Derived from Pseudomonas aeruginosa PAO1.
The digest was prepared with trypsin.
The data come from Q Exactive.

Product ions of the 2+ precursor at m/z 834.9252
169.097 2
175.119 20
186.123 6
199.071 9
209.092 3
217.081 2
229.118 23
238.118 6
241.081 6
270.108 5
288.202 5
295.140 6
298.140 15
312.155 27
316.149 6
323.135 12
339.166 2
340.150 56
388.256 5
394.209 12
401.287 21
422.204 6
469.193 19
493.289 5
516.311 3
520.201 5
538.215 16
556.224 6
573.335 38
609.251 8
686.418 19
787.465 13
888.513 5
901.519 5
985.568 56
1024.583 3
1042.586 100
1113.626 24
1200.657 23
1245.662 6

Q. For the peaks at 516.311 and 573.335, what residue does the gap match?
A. The match is glycine (G): gap 57.024, residue mass 57.021.

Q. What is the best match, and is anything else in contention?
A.
* [Gln->pyro-Glu]-QEVESAGPTTIGDLIR (99%)

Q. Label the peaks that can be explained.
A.
1042.586: y_10
340.150: b_3
985.568: y_9
573.335: y_5
312.155: a_3
1113.626: y_11
1200.657: y_12
229.118: EV internal
401.287: y_3
175.119: y_1
686.418: y_6
469.193: b_4
538.215: b_5-H2O
298.140: VES-H2O internal
787.465: y_7
199.071: ES-H2O internal
609.251: b_6-H2O
316.149: VES internal
556.224: b_5
241.081: b_2
888.513: y_8
493.289: y_9²⁺
288.202: y_2
1024.583: y_10-H2O
516.311: y_4
217.081: ES internal

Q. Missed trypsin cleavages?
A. The peptide contains none.

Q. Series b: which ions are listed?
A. b2, b3, b4 and b5.

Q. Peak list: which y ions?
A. y1, y2, y3, y4, y5, y6, y7, y8, y9, y10, y11 and y12.

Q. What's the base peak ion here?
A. You are looking at y_10 at m/z 1042.586, which corresponds to the last 10 residues (GPTTIGDLIR), charge 1+.